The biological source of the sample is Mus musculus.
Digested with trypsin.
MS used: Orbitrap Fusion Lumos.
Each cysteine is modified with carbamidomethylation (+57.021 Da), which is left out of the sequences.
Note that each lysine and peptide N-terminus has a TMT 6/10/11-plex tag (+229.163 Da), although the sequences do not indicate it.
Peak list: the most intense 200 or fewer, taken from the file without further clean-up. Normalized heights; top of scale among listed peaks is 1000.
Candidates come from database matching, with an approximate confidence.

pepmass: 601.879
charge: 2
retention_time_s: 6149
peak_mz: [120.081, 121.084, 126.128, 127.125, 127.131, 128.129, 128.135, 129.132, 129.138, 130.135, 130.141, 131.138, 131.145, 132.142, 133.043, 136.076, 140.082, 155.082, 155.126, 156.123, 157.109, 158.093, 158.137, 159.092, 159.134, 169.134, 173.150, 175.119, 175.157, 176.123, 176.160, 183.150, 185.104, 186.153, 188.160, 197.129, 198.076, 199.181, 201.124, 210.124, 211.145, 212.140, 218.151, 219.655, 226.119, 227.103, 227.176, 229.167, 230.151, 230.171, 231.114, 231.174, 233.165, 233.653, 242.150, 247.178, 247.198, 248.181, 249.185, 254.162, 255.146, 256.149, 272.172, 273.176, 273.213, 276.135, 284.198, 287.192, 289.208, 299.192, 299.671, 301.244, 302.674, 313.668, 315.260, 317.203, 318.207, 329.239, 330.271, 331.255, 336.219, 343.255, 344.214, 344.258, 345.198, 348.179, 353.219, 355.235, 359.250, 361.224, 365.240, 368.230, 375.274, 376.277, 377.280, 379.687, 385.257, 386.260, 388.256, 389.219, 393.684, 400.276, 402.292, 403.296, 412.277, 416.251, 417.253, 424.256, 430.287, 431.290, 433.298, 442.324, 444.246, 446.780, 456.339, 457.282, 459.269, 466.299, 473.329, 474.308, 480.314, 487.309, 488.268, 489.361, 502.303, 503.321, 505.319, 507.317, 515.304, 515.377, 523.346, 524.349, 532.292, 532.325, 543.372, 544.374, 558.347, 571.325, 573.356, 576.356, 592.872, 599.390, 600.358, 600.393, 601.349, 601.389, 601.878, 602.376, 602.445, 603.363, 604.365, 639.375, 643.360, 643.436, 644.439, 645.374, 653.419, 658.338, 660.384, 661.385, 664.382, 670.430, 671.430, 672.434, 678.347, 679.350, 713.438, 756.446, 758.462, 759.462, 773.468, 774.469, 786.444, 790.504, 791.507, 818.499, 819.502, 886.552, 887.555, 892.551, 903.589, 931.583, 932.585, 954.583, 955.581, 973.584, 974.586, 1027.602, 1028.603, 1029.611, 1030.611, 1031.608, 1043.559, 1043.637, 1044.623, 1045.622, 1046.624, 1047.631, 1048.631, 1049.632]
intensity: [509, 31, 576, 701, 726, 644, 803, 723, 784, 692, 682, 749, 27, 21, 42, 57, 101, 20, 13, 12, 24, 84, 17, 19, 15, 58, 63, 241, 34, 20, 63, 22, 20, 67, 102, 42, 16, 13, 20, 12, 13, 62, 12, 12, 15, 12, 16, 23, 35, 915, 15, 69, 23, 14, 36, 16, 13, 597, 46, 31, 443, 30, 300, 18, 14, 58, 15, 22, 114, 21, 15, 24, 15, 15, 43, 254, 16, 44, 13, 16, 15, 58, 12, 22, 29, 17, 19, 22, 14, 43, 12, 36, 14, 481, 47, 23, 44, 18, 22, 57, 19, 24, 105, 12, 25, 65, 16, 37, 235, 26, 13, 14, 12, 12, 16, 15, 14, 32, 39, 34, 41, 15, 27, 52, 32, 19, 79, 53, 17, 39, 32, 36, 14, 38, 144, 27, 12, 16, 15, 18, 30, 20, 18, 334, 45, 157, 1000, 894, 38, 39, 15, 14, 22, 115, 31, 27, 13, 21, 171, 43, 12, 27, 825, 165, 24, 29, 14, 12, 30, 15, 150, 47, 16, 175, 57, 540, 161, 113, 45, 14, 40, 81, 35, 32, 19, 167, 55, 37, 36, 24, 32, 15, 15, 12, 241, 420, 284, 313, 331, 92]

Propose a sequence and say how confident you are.
SLLGAFIPR
Assignment confidence: 99%

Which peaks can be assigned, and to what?
601.88 prec(2+); 230.17 whole tag; 602.38 prec(2+)+i; 671.43 b5; 128.14 tag reporter; 129.14 tag reporter; 131.14 tag reporter; 127.13 tag reporter; 129.13 tag reporter; 127.13 tag reporter; 130.14 tag reporter; 130.14 tag reporter; 128.13 tag reporter; 126.13 tag reporter; 818.50 b6; 120.08 immonium F; 255.15 y2-NH3; 272.17 y2; 317.20 b1; 175.12 y1; 430.29 b2; 790.50 a6; 660.38 y6; 672.43 b5+i; 819.50 b6+i; 773.47 y7; 543.37 b3; 643.44 a5; 289.21 a1; 886.55 y8; 402.29 a2; 158.09 y1-NH3; 931.58 b7; 231.17 whole tag+i; 276.14 int GAF; 389.22 int LGAF; 791.51 a6+i; 774.47 y7+i; 887.56 y8+i; 385.26 y3; 661.39 y6+i; 903.59 a7; 515.38 a3; 532.33 y4; 242.15 int LGA; 368.23 y3-NH3; 932.59 b7+i; 254.16 y2-H2O; 644.44 a5+i; 121.08 immonium F+i; 256.15 y2-NH3+i; 592.87 prec-H2O(2+); 544.37 b3+i; 131.15 tag reporter; 431.29 b2+i; 412.28 b2-H2O; 157.11 y1-H2O; 355.24 int LLGA; 183.15 int IP-CO; 643.36 y6-NH3; 132.14 tag reporter+i; 176.12 y1+i; 386.26 y3+i; 273.18 y2+i; 515.30 y4-NH3; 227.18 int LL; 318.21 b1+i; 284.20 int LLG; 199.18 int LL-CO; 653.42 b5-H2O; 211.15 int IP; 756.45 y7-NH3; 403.30 a2+i

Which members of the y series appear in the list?
y1, y2, y3, y4, y6, y7 and y8.

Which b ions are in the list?
b1, b2, b3, b5, b6 and b7.